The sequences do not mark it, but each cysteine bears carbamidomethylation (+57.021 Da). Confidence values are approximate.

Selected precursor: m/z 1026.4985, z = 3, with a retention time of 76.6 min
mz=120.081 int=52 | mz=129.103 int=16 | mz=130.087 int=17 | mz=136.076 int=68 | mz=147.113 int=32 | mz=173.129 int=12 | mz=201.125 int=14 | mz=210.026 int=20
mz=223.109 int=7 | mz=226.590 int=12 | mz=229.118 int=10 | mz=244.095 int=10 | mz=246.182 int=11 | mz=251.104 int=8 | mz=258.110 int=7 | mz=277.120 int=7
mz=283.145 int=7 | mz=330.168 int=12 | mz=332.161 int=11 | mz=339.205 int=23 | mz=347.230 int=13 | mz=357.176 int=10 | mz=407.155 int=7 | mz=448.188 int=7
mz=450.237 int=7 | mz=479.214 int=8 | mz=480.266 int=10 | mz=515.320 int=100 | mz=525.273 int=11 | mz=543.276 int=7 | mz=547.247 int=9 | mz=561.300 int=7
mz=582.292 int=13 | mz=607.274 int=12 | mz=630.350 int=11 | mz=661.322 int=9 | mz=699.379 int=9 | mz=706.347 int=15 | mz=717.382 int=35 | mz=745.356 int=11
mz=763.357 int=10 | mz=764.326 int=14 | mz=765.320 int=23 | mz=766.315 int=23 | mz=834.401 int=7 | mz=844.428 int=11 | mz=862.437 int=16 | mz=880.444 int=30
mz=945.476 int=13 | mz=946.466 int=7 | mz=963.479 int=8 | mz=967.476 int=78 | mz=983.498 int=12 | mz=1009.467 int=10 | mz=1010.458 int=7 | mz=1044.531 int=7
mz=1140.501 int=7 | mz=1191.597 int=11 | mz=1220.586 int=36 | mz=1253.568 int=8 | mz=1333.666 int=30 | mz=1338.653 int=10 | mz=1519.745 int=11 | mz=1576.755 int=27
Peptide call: YSVEQVGVTVEFYGGELN(-nh3)GVSYSDPATVK (prob. 0.70); or another sequence or form (prob. 0.30)
Peak assignments:
mz=120.081 int=52 immonium F | mz=129.103 int=16 y1-H2O | mz=130.087 int=17 y1-NH3 | mz=136.076 int=68 immonium Y | mz=147.113 int=32 y1 | mz=173.129 int=12 n/a | mz=201.125 int=14 y4-NH3²⁺ | mz=210.026 int=20 n/a
mz=223.109 int=7 a2 | mz=226.590 int=12 n/a | mz=229.118 int=10 int. VE | mz=244.095 int=10 int. GGE | mz=246.182 int=11 y2 | mz=251.104 int=8 b2 | mz=258.110 int=7 int. EQ | mz=277.120 int=7 int. EF
mz=283.145 int=7 n/a | mz=330.168 int=12 int. TVE | mz=332.161 int=11 b3-H2O | mz=339.205 int=23 n/a | mz=347.230 int=13 y3 | mz=357.176 int=10 int. VEQ | mz=407.155 int=7 int. YGGE | mz=448.188 int=7 n/a
mz=450.237 int=7 n/a | mz=479.214 int=8 b4 | mz=480.266 int=10 n/a | mz=515.320 int=100 y5 | mz=525.273 int=11 n/a | mz=543.276 int=7 n/a | mz=547.247 int=9 n/a | mz=561.300 int=7 n/a
mz=582.292 int=13 n/a | mz=607.274 int=12 b5 | mz=630.350 int=11 y6 | mz=661.322 int=9 n/a | mz=699.379 int=9 n/a | mz=706.347 int=15 b6 | mz=717.382 int=35 y7 | mz=745.356 int=11 b7-H2O
mz=763.357 int=10 b7 | mz=764.326 int=14 n/a | mz=765.320 int=23 n/a | mz=766.315 int=23 n/a | mz=834.401 int=7 n/a | mz=844.428 int=11 b8-H2O | mz=862.437 int=16 b8 | mz=880.444 int=30 y8
mz=945.476 int=13 b9-H2O | mz=946.466 int=7 b9-NH3 | mz=963.479 int=8 b9 | mz=967.476 int=78 y9 | mz=983.498 int=12 n/a | mz=1009.467 int=10 n/a | mz=1010.458 int=7 n/a | mz=1044.531 int=7 b10-H2O
mz=1140.501 int=7 n/a | mz=1191.597 int=11 b11 | mz=1220.586 int=36 y12 | mz=1253.568 int=8 n/a | mz=1333.666 int=30 y13 | mz=1338.653 int=10 b12 | mz=1519.745 int=11 y15 | mz=1576.755 int=27 y16

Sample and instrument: The specimen is from Arabidopsis thaliana. Recorded for this sample: strain: Col-0; genotype: wild type; treatment: 15N metabolic labelling. The proteins had been digested by trypsin. For these measurements the instrument was Orbitrap Exploris 240 and fragmentation was done by HCD.